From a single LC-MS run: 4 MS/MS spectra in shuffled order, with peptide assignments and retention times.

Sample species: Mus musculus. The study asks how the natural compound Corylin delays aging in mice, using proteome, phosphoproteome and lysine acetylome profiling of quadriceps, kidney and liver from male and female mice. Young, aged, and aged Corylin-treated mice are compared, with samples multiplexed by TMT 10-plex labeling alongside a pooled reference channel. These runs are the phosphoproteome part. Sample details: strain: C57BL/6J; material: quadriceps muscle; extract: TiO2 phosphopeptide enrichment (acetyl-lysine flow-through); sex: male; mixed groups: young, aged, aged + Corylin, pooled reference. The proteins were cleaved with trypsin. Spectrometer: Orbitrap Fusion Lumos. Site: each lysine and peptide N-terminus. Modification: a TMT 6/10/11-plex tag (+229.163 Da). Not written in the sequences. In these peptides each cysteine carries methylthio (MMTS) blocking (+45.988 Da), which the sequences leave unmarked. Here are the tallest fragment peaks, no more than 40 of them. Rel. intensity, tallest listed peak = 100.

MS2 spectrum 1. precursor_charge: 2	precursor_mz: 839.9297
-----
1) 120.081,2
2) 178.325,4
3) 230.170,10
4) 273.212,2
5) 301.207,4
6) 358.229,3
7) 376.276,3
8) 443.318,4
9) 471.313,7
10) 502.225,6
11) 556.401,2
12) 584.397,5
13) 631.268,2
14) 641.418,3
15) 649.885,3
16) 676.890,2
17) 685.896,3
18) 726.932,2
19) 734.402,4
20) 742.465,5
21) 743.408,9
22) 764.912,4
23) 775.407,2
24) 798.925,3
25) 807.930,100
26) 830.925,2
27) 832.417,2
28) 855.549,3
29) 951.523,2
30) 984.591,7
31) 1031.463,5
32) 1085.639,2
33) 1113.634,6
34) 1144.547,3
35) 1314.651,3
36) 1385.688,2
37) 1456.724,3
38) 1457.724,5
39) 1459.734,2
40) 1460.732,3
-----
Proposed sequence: AGLLGTLEEM[+15.9949]RDE 0.99
Fragment annotation:
-----
1) 120.081,2 none
2) 178.325,4 none
3) 230.170,10 tag ion
4) 273.212,2 a1
5) 301.207,4 b1
6) 358.229,3 b2
7) 376.276,3 none
8) 443.318,4 a3
9) 471.313,7 b3
10) 502.225,6 y4-CH4SO
11) 556.401,2 a4
12) 584.397,5 b4
13) 631.268,2 y5-CH4SO
14) 641.418,3 b5
15) 649.885,3 none
16) 676.890,2 none
17) 685.896,3 none
18) 726.932,2 none
19) 734.402,4 none
20) 742.465,5 b6
21) 743.408,9 none
22) 764.912,4 none
23) 775.407,2 none
24) 798.925,3 none
25) 807.930,100 prec-CH4SO++
26) 830.925,2 prec-H2O++
27) 832.417,2 none
28) 855.549,3 b7
29) 951.523,2 none
30) 984.591,7 b8
31) 1031.463,5 y9-CH4SO
32) 1085.639,2 a9
33) 1113.634,6 b9
34) 1144.547,3 y10-CH4SO
35) 1314.651,3 y12-CH4SO
36) 1385.688,2 none
37) 1456.724,3 none
38) 1457.724,5 none
39) 1459.734,2 none
40) 1460.732,3 none
-----
RT (min): 60.6

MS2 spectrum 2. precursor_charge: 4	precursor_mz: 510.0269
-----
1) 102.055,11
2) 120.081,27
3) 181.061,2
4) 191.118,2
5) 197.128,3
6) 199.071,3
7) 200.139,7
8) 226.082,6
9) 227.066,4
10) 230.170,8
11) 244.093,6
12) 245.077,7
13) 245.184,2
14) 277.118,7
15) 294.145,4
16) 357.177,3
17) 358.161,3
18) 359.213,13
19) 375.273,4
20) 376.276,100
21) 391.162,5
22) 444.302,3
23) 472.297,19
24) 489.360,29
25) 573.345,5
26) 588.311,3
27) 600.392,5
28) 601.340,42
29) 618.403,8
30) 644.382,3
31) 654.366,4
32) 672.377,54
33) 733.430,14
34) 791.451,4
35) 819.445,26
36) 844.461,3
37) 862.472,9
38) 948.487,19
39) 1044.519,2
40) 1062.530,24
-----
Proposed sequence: ELQ[+0.9840]AFENIEDEIK 0.99
Fragment annotation:
-----
1) 102.055,11 imm E
2) 120.081,27 imm F
3) 181.061,2 none
4) 191.118,2 none
5) 197.128,3 none
6) 199.071,3 none
7) 200.139,7 none
8) 226.082,6 internal EN-H2O
9) 227.066,4 internal ED-H2O
10) 230.170,8 tag ion
11) 244.093,6 internal EN
12) 245.077,7 internal ED
13) 245.184,2 y2++
14) 277.118,7 internal FE
15) 294.145,4 none
16) 357.177,3 internal ENI
17) 358.161,3 internal IED
18) 359.213,13 b1
19) 375.273,4 none
20) 376.276,100 y1
21) 391.162,5 internal FEN
22) 444.302,3 a2
23) 472.297,19 b2
24) 489.360,29 y2
25) 573.345,5 a3
26) 588.311,3 none
27) 600.392,5 y3-H2O
28) 601.340,42 b3
29) 618.403,8 y3
30) 644.382,3 a4
31) 654.366,4 b4-H2O
32) 672.377,54 b4
33) 733.430,14 y4
34) 791.451,4 a5
35) 819.445,26 b5
36) 844.461,3 y5-H2O
37) 862.472,9 y5
38) 948.487,19 b6
39) 1044.519,2 b7-H2O
40) 1062.530,24 b7
-----
RT (min): 74.6

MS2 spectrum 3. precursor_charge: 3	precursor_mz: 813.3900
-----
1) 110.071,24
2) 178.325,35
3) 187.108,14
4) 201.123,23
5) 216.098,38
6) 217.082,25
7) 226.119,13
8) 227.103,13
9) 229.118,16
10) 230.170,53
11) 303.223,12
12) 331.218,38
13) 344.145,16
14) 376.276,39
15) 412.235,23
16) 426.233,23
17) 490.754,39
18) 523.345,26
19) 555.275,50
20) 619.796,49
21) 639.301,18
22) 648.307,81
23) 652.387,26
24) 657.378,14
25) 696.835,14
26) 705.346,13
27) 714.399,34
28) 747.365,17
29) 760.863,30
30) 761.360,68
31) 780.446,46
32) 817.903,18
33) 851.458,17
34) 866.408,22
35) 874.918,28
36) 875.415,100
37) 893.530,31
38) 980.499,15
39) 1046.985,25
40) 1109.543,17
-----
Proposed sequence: TPGATGHEEEGPQLDVEDLNT 0.99
Fragment annotation:
-----
1) 110.071,24 imm H
2) 178.325,35 none
3) 187.108,14 none
4) 201.123,23 internal LD-CO
5) 216.098,38 y2-H2O
6) 217.082,25 y2-NH3
7) 226.119,13 internal PQ
8) 227.103,13 none
9) 229.118,16 internal LD
10) 230.170,53 tag ion
11) 303.223,12 a1
12) 331.218,38 b1
13) 344.145,16 internal DVE
14) 376.276,39 none
15) 412.235,23 none
16) 426.233,23 b7++
17) 490.754,39 b8++
18) 523.345,26 none
19) 555.275,50 b9++
20) 619.796,49 b10++
21) 639.301,18 b11-H2O++
22) 648.307,81 b11++
23) 652.387,26 none
24) 657.378,14 b5
25) 696.835,14 b12++
26) 705.346,13 none
27) 714.399,34 b6
28) 747.365,17 none
29) 760.863,30 b13++
30) 761.360,68 none
31) 780.446,46 none
32) 817.903,18 none
33) 851.458,17 b7
34) 866.408,22 b15-NH3++
35) 874.918,28 b15++
36) 875.415,100 none
37) 893.530,31 none
38) 980.499,15 b8
39) 1046.985,25 none
40) 1109.543,17 b9
-----
RT (min): 51.3

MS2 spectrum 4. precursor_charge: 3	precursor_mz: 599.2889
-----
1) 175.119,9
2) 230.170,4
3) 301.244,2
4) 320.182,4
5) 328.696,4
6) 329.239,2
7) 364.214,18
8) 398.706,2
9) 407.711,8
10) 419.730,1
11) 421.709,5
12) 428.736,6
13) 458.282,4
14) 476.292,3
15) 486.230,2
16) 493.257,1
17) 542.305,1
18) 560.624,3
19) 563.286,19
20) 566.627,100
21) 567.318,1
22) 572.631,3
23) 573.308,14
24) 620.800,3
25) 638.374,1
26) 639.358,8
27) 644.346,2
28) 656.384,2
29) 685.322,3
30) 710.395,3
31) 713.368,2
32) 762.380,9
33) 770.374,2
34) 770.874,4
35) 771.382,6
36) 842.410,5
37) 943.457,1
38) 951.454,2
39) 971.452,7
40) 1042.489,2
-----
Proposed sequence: VEDAS[+79.9663]EEAPLRDR 0.99
Fragment annotation:
-----
1) 175.119,9 y1
2) 230.170,4 tag ion
3) 301.244,2 a1
4) 320.182,4 y5-NH3++
5) 328.696,4 y5++
6) 329.239,2 b1
7) 364.214,18 y6++
8) 398.706,2 none
9) 407.711,8 none
10) 419.730,1 y7-H2O++
11) 421.709,5 none
12) 428.736,6 y7++
13) 458.282,4 b2
14) 476.292,3 none
15) 486.230,2 none
16) 493.257,1 y8++
17) 542.305,1 y4-NH3
18) 560.624,3 none
19) 563.286,19 y10-H3PO4++
20) 566.627,100 prec-H3PO4+++
21) 567.318,1 none
22) 572.631,3 none
23) 573.308,14 b3
24) 620.800,3 y11-H3PO4++
25) 638.374,1 y5-H2O
26) 639.358,8 y5-NH3
27) 644.346,2 b4
28) 656.384,2 y5
29) 685.322,3 y12-H3PO4++
30) 710.395,3 y6-NH3
31) 713.368,2 b5-H3PO4
32) 762.380,9 b12-H3PO4++
33) 770.374,2 none
34) 770.874,4 none
35) 771.382,6 none
36) 842.410,5 b6-H3PO4
37) 943.457,1 none
38) 951.454,2 none
39) 971.452,7 b7-H3PO4
40) 1042.489,2 b8-H3PO4
-----
RT (min): 32.7